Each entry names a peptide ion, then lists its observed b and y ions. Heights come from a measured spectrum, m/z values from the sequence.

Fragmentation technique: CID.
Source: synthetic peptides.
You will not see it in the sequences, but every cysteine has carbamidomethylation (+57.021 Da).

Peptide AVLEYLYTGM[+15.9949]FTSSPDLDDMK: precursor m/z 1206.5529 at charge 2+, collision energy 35
> 393.180 21 y3
> 413.239 8 b4
> 508.207 105 y4
> 554.745 11 y10++
> 576.303 89 b5
> 621.291 182 y5
> 628.279 54 y11++
> 689.387 155 b6
> 730.308 37 y13++
> 736.318 49 y6
> 780.831 20 y14++
> 833.371 1000 y7
> 852.450 189 b7
> 862.363 47 y15++
> 920.403 594 y8
> 953.498 345 b8
> 1000.437 45 y17++
> 1007.435 609 y9
> 1010.519 130 b9
> 1064.958 90 y18++
> 1108.483 365 y10
> 1121.500 234 y19++
> 1157.555 272 b10
> 1255.551 493 y11
> 1304.623 230 b11
> 1402.587 116 y12
> 1405.671 267 b12
> 1459.608 764 y13
> 1492.703 215 b13
> 1560.656 548 y14
> 1579.735 388 b14
> 1723.719 295 y15
> 1791.815 27 b16
> 1836.803 98 y16
> 1904.899 102 b17

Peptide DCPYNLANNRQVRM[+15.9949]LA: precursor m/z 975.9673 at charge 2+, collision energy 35
> 276.065 2 b2
> 350.174 2 y3
> 373.118 5 b3
> 502.277 3 y8++
> 506.276 11 y4
> 536.181 7 b4
> 559.298 7 y9++
> 605.344 10 y5
> 650.224 4 b5
> 651.359 14 y11++
> 673.799 8 b11++
> 708.380 4 y12++
> 723.333 8 b12++
> 733.403 16 y6
> 763.308 20 b6
> 789.912 19 y13++
> 801.384 89 b13++
> 834.345 29 b7
> 838.438 22 y14++
> 874.901 36 b14++
> 889.504 25 y7
> 918.454 1000 y15++
> 931.443 74 b15++
> 948.388 34 b8
> 1003.547 3 y8
> 1062.431 4 b9
> 1117.589 4 y9
> 1188.627 3 y10
> 1218.532 19 b10
> 1301.711 3 y11
> 1346.591 7 b11
> 1415.754 2 y12
> 1445.659 13 b12
> 1578.817 1 y13
> 1601.760 2 b13
> 1748.796 1 b14
> 1835.900 1 y15

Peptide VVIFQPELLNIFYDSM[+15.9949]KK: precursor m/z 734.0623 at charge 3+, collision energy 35
> 312.228 32 b3
> 394.186 1 y6++
> 459.297 20 b4
> 467.721 1 y7++
> 509.275 4 y4
> 524.263 1 y8++
> 581.284 18 y9++
> 587.355 61 b5
> 624.302 2 y5
> 637.826 4 y10++
> 684.408 2 b6
> 694.368 2 y11++
> 758.889 3 y12++
> 787.365 2 y6
> 807.416 510 y13++
> 813.451 1 b7
> 871.445 216 y14++
> 926.535 1 b8
> 934.434 3 y7
> 944.979 579 y15++
> 1001.521 1000 y16++
> 1039.619 1 b9
> 1051.056 26 y17++
> 1153.662 1 b10
> 1161.561 3 y9
> 1413.814 1 b12
> 1516.772 1 y12
> 1613.824 1 y13

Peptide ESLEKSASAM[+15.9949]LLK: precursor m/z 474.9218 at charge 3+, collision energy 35
> 147.113 155 y1
> 187.144 22 y3++
> 217.082 27 b2
> 260.197 180 y2
> 294.155 42 b5++
> 296.180 98 y5++
> 339.696 866 y6++
> 373.190 152 b7++
> 373.281 152 y3
> 375.215 140 y7++
> 418.731 134 y8++
> 452.225 154 b9++
> 459.209 65 b4
> 482.778 623 y9++
> 520.316 250 y4
> 547.300 243 y10++
> 582.284 50 b11++
> 587.304 69 b5
> 591.353 429 y5
> 603.842 725 y11++
> 647.358 100 y12++
> 674.336 175 b6
> 678.385 1000 y6
> 745.373 26 b7
> 749.423 67 y7
> 832.405 6 b8
> 836.455 27 y8

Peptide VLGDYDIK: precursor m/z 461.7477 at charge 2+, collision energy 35
> 147.113 7 y1
> 213.160 307 b2
> 260.197 108 y2
> 269.647 1 y4++
> 270.181 10 b3
> 327.161 1 y5++
> 355.671 2 y6++
> 375.224 4 y3
> 385.208 22 b4
> 412.213 38 y7++
> 538.287 33 y4
> 548.271 3 b5
> 653.314 25 y5
> 663.298 120 b6
> 710.336 1000 y6
> 776.383 14 b7
> 823.420 101 y7

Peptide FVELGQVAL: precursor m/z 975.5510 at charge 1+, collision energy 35
> 302.207 1 y3
> 376.187 25 b3
> 430.266 19 y4
> 487.287 31 y5
> 489.271 51 b4
> 546.292 50 b5
> 600.372 117 y6
> 674.351 220 b6
> 729.414 85 y7
> 773.419 1000 b7
> 828.483 15 y8
> 844.456 784 b8

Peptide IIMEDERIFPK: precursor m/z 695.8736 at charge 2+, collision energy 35
> 227.175 40 b2
> 244.166 227 y2
> 358.216 18 b3
> 391.234 69 y3
> 395.235 12 y6++
> 444.218 22 b7++
> 452.748 17 y7++
> 487.258 26 b4
> 500.760 21 b8++
> 504.318 29 y4
> 517.269 47 y8++
> 574.294 30 b9++
> 582.790 336 y9++
> 602.285 51 b5
> 622.821 44 b10++
> 639.332 105 y10++
> 660.419 114 y5
> 731.328 26 b6
> 789.462 157 y6
> 887.429 87 b7
> 904.489 88 y7
> 1000.513 190 b8
> 1033.531 99 y8
> 1147.582 1000 b9
> 1164.572 274 y9
> 1244.634 14 b10
> 1277.656 10 y10

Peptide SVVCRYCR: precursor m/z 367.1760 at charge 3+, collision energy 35
> 175.119 1 y1
> 187.108 92 b2
> 286.176 6 b3
> 301.658 1 b5++
> 327.661 4 y4++
> 335.150 1 y2
> 383.189 1 b6++
> 407.676 32 y5++
> 446.207 1 b4
> 457.210 1000 y6++
> 463.205 1 b7++
> 498.213 1 y3
> 506.744 10 y7++
> 654.314 1 y4
> 765.371 1 b6

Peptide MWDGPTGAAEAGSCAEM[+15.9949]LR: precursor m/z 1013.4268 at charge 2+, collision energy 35
> 288.203 19 y2
> 318.127 17 b2
> 433.154 27 b3
> 435.238 83 y3
> 490.175 84 b4
> 564.281 112 y4
> 570.245 43 y10++
> 587.228 18 b5
> 635.318 115 y5
> 641.282 25 y12++
> 688.276 74 b6
> 720.316 15 y14++
> 745.297 77 b7
> 768.843 185 y15++
> 795.349 215 y6
> 797.353 503 y16++
> 816.334 223 b8
> 854.867 280 y17++
> 882.381 265 y7
> 887.372 216 b9
> 939.402 1000 y8
> 1010.439 3 y9
> 1016.414 1 b10
> 1087.451 315 b11
> 1139.482 692 y10
> 1144.473 83 b12
> 1210.519 901 y11
> 1231.505 72 b13
> 1281.556 308 y12
> 1338.578 414 y13
> 1391.536 79 b14
> 1439.625 42 y14
> 1462.573 56 b15
> 1536.678 124 y15
> 1591.615 63 b16
> 1593.700 123 y16
> 1708.727 43 y17
> 1738.651 22 b17
> 1851.735 63 b18

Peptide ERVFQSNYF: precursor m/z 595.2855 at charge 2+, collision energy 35
> 266.648 1 b4++
> 286.151 40 b2
> 329.150 163 y2
> 385.219 30 b3
> 431.214 33 b7++
> 443.193 27 y3
> 512.746 1000 b8++
> 530.225 131 y4
> 532.288 70 b4
> 658.283 45 y5
> 660.346 198 b5
> 747.378 45 b6
> 805.352 31 y6
> 861.421 210 b7
> 904.420 40 y7
> 1024.485 192 b8
> 1060.521 1 y8

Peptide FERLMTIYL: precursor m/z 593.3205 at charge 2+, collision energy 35
> 277.118 53 b2
> 295.165 637 y2
> 339.176 1 b5++
> 408.249 58 y3
> 433.219 32 b3
> 446.241 66 b7++
> 455.265 21 y7++
> 509.297 89 y4
> 519.786 34 y8++
> 527.773 601 b8++
> 546.303 26 b4
> 640.337 16 y5
> 677.344 156 b5
> 753.422 21 y6
> 778.392 119 b6
> 891.476 1000 b7
> 909.523 28 y7
> 1038.565 6 y8
> 1054.539 138 b8

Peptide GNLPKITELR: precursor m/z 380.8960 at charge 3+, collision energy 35
> 172.072 150 b2
> 175.119 14 y1
> 209.126 10 y3++
> 255.655 7 b5++
> 259.650 82 y4++
> 285.156 141 b3
> 288.203 59 y2
> 312.197 23 b6++
> 316.192 15 y5++
> 380.240 2 y6++
> 382.208 1 b4
> 417.246 107 y3
> 427.243 10 b8++
> 428.766 1000 y7++
> 485.308 706 y8++
> 510.303 10 b5
> 518.293 72 y4
> 542.330 11 y9++
> 623.388 10 b6
> 631.377 11 y5
> 724.435 2 b7
> 853.478 1 b8

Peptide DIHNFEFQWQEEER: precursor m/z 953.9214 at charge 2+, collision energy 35
> 304.162 36 y2
> 366.177 113 b3
> 433.204 70 y3
> 452.203 16 b7++
> 480.220 94 b4
> 502.725 1 y7++
> 516.233 5 b8++
> 562.247 112 y4
> 576.259 1 y8++
> 609.272 19 b9++
> 627.289 171 b5
> 673.302 54 b10++
> 690.305 126 y5
> 737.823 17 b11++
> 756.331 194 b6
> 771.336 16 y11++
> 839.866 1000 y12++
> 876.385 308 y6
> 896.408 537 y13++
> 903.400 120 b7
> 1004.443 170 y7
> 1031.458 182 b8
> 1151.512 356 y8
> 1217.537 106 b9
> 1280.554 301 y9
> 1345.596 81 b10
> 1427.623 220 y10
> 1474.639 50 b11
> 1541.666 301 y11
> 1603.681 34 b12
> 1678.724 5 y12
> 1732.724 58 b13

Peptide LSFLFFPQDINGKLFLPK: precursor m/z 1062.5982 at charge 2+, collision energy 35
> 348.192 32 b3
> 357.250 34 y3
> 461.276 20 b4
> 504.318 23 y4
> 515.326 267 y9++
> 572.840 11 y10++
> 608.344 42 b5
> 617.402 29 y5
> 685.396 94 y12++
> 745.497 16 y6
> 754.401 23 b13++
> 755.413 69 b6
> 758.930 182 y13++
> 802.519 36 y7
> 832.464 92 y14++
> 852.465 10 b7
> 884.477 20 b15++
> 889.006 89 y15++
> 916.561 80 y8
> 941.019 11 b16++
> 962.540 102 y16++
> 980.524 8 b8
> 989.545 20 b17++
> 1029.646 115 y9
> 1095.551 22 b9
> 1144.672 48 y10
> 1208.635 22 b10
> 1272.731 29 y11
> 1322.678 10 b11
> 1369.784 1000 y12
> 1379.699 4 b12
> 1507.794 14 b13
> 1516.852 247 y13
> 1620.878 36 b14
> 1663.921 66 y14
> 1767.947 59 b15
> 1777.005 5 y15
> 1881.031 192 b16
> 1924.073 1 y16